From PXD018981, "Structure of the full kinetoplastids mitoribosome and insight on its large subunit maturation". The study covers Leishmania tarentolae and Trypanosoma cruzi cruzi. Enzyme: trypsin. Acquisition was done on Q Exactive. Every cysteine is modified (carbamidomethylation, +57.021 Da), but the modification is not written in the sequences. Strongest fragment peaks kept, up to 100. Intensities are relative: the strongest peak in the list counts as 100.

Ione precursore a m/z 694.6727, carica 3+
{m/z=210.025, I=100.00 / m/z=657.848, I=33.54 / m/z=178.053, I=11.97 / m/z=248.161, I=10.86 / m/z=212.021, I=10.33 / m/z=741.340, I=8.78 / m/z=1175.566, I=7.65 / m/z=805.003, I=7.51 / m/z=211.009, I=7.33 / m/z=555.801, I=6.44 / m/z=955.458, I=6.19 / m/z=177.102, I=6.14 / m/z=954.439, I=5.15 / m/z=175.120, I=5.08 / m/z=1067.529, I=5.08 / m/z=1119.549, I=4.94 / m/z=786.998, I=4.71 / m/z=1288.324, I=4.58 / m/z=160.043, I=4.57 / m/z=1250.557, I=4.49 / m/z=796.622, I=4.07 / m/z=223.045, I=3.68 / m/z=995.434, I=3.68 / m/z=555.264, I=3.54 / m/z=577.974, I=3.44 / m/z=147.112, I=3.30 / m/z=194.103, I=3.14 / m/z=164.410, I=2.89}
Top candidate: FSDTINTKGYTLWNEHR
ID confidence: 90%
Elemental formula: C93H136N26O29
Calculated monoisotopic mass: 2080.9967 Da
Precursor mass error: -0.2 ppm
Share of listed intensity explained: 13%
Bonds covered: 5 of 16
Explained peaks: 175.120 is y1 | 555.264 is y4 | 741.340 is y5 | 954.439 is b16++ | 955.458 is y7 | 1175.566 is y9